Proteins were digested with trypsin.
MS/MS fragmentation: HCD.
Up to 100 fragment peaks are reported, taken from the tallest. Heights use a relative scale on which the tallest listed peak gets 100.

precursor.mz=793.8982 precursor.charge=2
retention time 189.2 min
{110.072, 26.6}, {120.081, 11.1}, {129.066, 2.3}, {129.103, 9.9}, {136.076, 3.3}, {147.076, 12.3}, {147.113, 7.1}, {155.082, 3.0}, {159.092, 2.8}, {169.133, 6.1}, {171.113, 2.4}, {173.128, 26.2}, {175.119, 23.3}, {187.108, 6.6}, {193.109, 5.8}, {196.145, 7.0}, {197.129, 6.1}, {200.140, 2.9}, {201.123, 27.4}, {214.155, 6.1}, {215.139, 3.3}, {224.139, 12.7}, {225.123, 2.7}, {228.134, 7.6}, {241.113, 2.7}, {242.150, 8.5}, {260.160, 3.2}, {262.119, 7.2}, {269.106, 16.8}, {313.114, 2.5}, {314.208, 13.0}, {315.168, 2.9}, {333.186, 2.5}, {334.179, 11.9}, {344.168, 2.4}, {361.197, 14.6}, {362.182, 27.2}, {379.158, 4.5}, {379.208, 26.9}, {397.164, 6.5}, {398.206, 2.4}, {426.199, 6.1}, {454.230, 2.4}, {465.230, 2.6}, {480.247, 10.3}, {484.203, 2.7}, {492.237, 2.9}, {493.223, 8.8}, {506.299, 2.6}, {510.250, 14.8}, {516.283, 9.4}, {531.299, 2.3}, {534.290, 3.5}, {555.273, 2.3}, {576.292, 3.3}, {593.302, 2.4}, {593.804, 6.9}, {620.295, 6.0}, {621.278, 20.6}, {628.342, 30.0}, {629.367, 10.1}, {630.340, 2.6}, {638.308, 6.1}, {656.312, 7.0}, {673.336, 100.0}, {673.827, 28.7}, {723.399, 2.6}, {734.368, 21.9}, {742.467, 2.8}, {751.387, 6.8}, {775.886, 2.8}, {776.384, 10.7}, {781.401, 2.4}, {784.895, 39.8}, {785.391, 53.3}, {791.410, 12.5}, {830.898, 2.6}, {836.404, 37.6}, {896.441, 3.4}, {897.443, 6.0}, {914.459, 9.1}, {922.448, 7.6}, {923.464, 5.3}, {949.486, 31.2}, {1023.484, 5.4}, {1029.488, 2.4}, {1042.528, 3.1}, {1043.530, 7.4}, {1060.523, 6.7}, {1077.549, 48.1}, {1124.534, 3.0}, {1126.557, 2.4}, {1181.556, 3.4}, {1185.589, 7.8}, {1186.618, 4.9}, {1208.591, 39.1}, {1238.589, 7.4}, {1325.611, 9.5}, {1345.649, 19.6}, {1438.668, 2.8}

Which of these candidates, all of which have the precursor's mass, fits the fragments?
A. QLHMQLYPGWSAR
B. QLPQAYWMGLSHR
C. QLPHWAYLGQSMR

Best fit: A

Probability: 99%
Marked peaks:
  110.072 imm(H)
  136.076 imm(Y)
  155.082 PG internal
  159.092 imm(W)
  175.119 y1
  214.155 a2
  224.139 b2-H2O
  225.123 b2-NH3
  241.113 HM-CO internal
  242.150 b2
  269.106 HM internal
  333.186 y3
  361.197 b3-H2O
  362.182 b3-NH3
  379.208 b3
  397.164 HMQ internal
  492.237 b4-H2O
  493.223 b4-NH3
  510.250 b4
  576.292 y5
  620.295 b5-H2O
  621.278 b5-NH3
  638.308 b5
  656.312 y6-NH3
  673.336 y6
  723.399 a6
  734.368 b6-NH3
  751.387 b6
  784.895 precursor-H2O^2+
  785.391 precursor-NH3^2+
  836.404 y7
  896.441 b7-H2O
  914.459 b7
  949.486 y8
  1060.523 y9-NH3
  1077.549 y9
  1208.591 y10
  1345.649 y11